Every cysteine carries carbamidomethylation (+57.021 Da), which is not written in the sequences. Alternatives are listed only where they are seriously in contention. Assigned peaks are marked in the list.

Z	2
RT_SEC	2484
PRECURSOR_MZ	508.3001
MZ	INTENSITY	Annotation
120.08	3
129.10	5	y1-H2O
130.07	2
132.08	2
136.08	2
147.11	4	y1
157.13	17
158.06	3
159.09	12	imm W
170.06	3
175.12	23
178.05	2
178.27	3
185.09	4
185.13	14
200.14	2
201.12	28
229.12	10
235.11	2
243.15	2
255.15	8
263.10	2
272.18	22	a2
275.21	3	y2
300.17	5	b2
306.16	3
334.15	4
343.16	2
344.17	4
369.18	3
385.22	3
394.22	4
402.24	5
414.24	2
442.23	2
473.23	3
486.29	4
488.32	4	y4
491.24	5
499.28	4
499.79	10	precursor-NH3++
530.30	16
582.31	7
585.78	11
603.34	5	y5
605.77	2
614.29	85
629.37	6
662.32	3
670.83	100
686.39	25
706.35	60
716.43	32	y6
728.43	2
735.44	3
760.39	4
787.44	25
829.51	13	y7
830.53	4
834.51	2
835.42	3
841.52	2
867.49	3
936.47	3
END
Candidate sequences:
* WLLDNVKK (99%)
Molecular formula: C48H78N12O12 | Intensity explained: 17% | Cleavages seen: 6 of 7 | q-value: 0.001 | Source protein: Glycerol kinase (Gk, Q64516) | Location: 156-163 | Residues whose order the peaks leave open: N5-V6

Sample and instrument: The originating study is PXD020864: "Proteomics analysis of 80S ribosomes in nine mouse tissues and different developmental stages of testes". Organism: Mus musculus. Sample details: material: kidney; time: adult; extract: 80S ribosome (monosome) proteins. Proteolytic enzyme: trypsin. Instrument: Orbitrap Fusion Lumos (fragmentation by HCD).